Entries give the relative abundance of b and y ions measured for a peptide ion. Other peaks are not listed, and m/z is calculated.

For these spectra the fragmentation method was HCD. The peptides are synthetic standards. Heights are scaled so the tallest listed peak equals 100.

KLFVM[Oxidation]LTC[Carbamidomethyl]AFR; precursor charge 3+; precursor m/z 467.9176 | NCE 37
  175.119 ... 38 y1
  242.186 ... 6 b2
  277.131 ... 2 y4 2+
  318.183 ... 5 b5 2+
  322.187 ... 19 y2
  389.255 ... 10 b3
  393.224 ... 34 y3
  488.323 ... 63 b4
  553.255 ... 100 y4
  635.359 ... 14 b5
  654.303 ... 51 y5
  748.443 ... 3 b6
  767.387 ... 23 y6

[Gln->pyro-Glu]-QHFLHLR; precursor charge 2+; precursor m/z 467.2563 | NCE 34
  175.119 ... 47 y1
  249.098 ... 100 b2
  269.677 ... 11 y4 2+
  288.203 ... 35 y2
  343.211 ... 1 y5 2+
  396.167 ... 42 b3
  411.740 ... 3 y6 2+
  425.262 ... 48 y3
  509.251 ... 7 b4
  538.346 ... 73 y4
  646.310 ... 7 b5
  685.414 ... 45 y5

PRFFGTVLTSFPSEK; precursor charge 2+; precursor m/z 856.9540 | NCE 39
  147.113 ... 42 y1
  254.161 ... 28 b2
  276.155 ... 32 y2
  363.187 ... 56 y3
  401.230 ... 4 b3
  403.221 ... 6 b7 2+
  460.240 ... 100 y4
  510.287 ... 4 b9 2+
  548.298 ... 6 b4
  605.319 ... 6 b5
  607.309 ... 10 y5
  694.341 ... 3 y6
  706.367 ... 28 b6
  795.388 ... 4 y7
  805.436 ... 65 b7
  908.472 ... 2 y8
  918.520 ... 24 b8
  1019.567 ... 7 b9
  1106.599 ... 20 b10
  1108.589 ... 2 y10
  1253.668 ... 13 b11
  1566.795 ... 2 b14

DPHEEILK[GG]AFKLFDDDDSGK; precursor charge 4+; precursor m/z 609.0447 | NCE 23
  147.113 ... 4 y1
  213.087 ... 6 b2
  291.166 ... 16 y3
  406.193 ... 7 y4
  417.703 ... 7 b7 2+
  449.675 ... 4 y8 2+
  512.612 ... 4 b12 3+
  521.220 ... 6 y5
  533.927 ... 58 y13 3+
  538.772 ... 40 b8 2+
  561.635 ... 7 b13 3+
  570.264 ... 7 y10 2+
  571.621 ... 54 y14 3+
  574.291 ... 11 b9 2+
  599.977 ... 9 b14 3+
  636.247 ... 12 y6
  638.320 ... 9 b15 3+
  643.799 ... 37 y11 2+
  679.317 ... 100 y12 2+
  695.344 ... 5 y17 3+
  711.872 ... 5 b11 2+
  715.004 ... 15 b17 3+
  721.315 ... 36 b6
  741.031 ... 13 y18 3+
  751.274 ... 25 y7
  768.414 ... 26 b12 2+
  800.386 ... 57 y13 2+
  834.399 ... 28 b7
  856.928 ... 14 y14 2+
  898.342 ... 6 y8

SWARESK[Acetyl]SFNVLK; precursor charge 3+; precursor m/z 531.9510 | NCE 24
  147.113 ... 5 y1
  260.197 ... 3 y2
  274.119 ... 20 b2
  354.208 ... 1 y6 2+
  439.261 ... 1 y7 2+
  444.222 ... 3 b7 2+
  473.308 ... 3 y4
  501.257 ... 1 b4
  620.377 ... 5 y5
  625.349 ... 6 y10 2+
  660.867 ... 100 y11 2+
  667.828 ... 1 b11 2+
  707.409 ... 15 y6
  717.331 ... 1 b6
  753.907 ... 7 y12 2+

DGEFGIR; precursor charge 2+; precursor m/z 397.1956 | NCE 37
  173.056 ... 39 b2
  175.119 ... 65 y1
  246.650 ... 2 y4 2+
  288.203 ... 11 y2
  302.098 ... 7 b3
  345.224 ... 98 y3
  492.293 ... 100 y4
  621.336 ... 13 y5
  678.357 ... 7 y6

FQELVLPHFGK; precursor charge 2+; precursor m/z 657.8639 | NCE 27
  147.113 ... 2 y1
  204.134 ... 9 y2
  276.134 ... 87 b2
  351.203 ... 13 y3
  405.177 ... 44 b3
  488.262 ... 11 y4
  518.261 ... 24 b4
  520.300 ... 2 y9 2+
  584.330 ... 9 y10 2+
  585.314 ... 83 y5
  617.329 ... 17 b5
  698.398 ... 58 y6
  730.413 ... 7 b6
  797.467 ... 54 y7
  910.551 ... 41 y8
  964.525 ... 5 b8
  1039.594 ... 100 y9
  1111.594 ... 4 b9
  1167.652 ... 1 y10

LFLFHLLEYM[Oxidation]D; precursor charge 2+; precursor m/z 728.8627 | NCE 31
  134.045 ... 3 y1
  261.160 ... 47 b2
  281.080 ... 100 y2
  374.244 ... 16 b3
  444.144 ... 40 y3
  507.295 ... 7 b8 2+
  521.312 ... 3 b4
  573.186 ... 4 y4
  588.826 ... 3 b9 2+
  658.371 ... 31 b5
  686.270 ... 2 y5
  771.455 ... 48 b6
  799.354 ... 2 y6
  884.539 ... 26 b7
  936.413 ... 6 y7
  1013.582 ... 56 b8
  1083.482 ... 5 y8
  1176.645 ... 25 b9
  1196.566 ... 8 y9
  1343.634 ... 3 y10

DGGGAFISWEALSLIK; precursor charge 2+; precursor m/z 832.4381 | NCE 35
  147.113 ... 27 y1
  173.056 ... 9 b2
  230.077 ... 18 b3
  260.197 ... 23 y2
  287.099 ... 67 b4
  358.136 ... 100 b5
  373.281 ... 19 y3
  460.313 ... 55 y4
  505.204 ... 63 b6
  573.397 ... 19 y5
  618.288 ... 9 b7
  644.434 ... 28 y6
  705.320 ... 4 b8
  773.477 ... 24 y7
  959.556 ... 27 y8
  1046.588 ... 91 y9
  1159.672 ... 38 y10
  1306.741 ... 16 y11

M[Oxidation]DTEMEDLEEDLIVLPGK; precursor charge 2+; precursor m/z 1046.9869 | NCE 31
  147.113 ... 6 y1
  204.134 ... 15 y2
  263.070 ... 27 b2
  301.187 ... 100 y3
  364.117 ... 10 b3
  414.271 ... 36 y4
  493.160 ... 13 b4
  513.340 ... 11 y5
  624.200 ... 4 b5
  626.424 ... 4 y6
  739.508 ... 3 y7
  753.243 ... 3 b6
  854.535 ... 2 y8
  868.270 ... 5 b7
  973.469 ... 13 y17 2+
  981.354 ... 4 b8
  983.577 ... 3 y9
  1110.397 ... 3 b9
  1112.620 ... 5 y10
  1225.704 ... 2 y11
  1340.731 ... 5 y12
  1354.466 ... 5 b11
  1467.550 ... 3 b12
  1469.773 ... 4 y13
  1600.814 ... 3 y14